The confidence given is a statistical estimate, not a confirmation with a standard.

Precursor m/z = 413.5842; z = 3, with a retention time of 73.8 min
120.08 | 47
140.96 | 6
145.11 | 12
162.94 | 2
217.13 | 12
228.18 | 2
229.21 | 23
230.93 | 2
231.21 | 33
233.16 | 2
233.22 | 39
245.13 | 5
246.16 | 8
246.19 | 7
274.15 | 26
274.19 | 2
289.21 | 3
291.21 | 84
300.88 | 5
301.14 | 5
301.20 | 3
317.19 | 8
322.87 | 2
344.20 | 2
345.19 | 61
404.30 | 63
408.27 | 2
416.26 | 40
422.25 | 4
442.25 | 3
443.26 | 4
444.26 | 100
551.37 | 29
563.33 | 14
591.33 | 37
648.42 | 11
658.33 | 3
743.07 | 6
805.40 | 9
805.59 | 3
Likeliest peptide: (itraq4)-EAVFPFIK(itraq4)
Estimated confidence: 0.99
Could also be: none in contention
PTMs: an iTRAQ 4-plex tag on the N-terminus and an iTRAQ 4-plex tag on K8 | Calculated monoisotopic mass: 1237.7314 Da | Error: -0.5 ppm | Matched intensity: 77% | Cleavages seen: 7 of 7 | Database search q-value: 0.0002 | Taxon: Neisseria gonorrhoeae | Observed mass: 1237.731 Da | Order not fixed by the main ion series: none
Fragment assignments: 291.21 = y1 | 404.30 = y2 | 551.37 = y3 | 648.42 = y4 | 274.15 = b1 | 345.19 = b2 | 444.26 = b3 | 591.33 = b4 | 274.19 = y1-NH3 | 246.16 = a1 | 317.19 = a2 | 416.26 = a3 | 563.33 = a4 | 217.13 = int FP-CO | 245.13 = int FP | 120.08 = immonium F | 145.11 = cleaved tag

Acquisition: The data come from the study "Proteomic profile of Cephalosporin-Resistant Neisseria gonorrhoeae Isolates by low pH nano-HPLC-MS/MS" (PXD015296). The sample was obtained from Neisseria gonorrhoeae. Sample details: material: cells; medium: GC agar; time: 20 h growth; extract: whole-cell lysate, tryptic peptides; itraq channels: reference strain ATCC 49226 (114) and three cephalosporin-resistant clinical isolates (115, 116, 117). Digested with trypsin. Acquisition instrument: Q Exactive.